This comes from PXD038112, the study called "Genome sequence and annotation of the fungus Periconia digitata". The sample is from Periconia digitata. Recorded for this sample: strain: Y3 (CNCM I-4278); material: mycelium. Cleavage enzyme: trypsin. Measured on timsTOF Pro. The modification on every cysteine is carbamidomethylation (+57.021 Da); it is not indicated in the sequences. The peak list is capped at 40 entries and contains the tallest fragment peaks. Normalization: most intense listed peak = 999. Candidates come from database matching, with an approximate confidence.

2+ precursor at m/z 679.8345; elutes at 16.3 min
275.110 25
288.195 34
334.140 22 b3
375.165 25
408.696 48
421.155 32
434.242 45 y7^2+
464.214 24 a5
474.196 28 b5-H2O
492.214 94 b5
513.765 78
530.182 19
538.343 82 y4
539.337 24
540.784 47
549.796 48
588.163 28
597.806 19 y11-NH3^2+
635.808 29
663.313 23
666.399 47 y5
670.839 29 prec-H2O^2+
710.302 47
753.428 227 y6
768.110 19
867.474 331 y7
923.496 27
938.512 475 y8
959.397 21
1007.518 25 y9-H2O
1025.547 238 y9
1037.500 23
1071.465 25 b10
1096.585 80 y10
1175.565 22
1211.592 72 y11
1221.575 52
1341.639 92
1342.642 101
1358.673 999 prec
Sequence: FDASANSQHLLR
Match probability: 0.99
Elemental formula: C58H91N19O19
Theoretical neutral mass: 1357.6739 Da
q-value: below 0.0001
From protein: Small ribosomal subunit protein bS6m (PDIGIT_LOCUS14416, A0A9W4UUZ9)
Protein's organism: Periconia digitata
Residues whose order the peaks leave open: H9-L10, L11-R12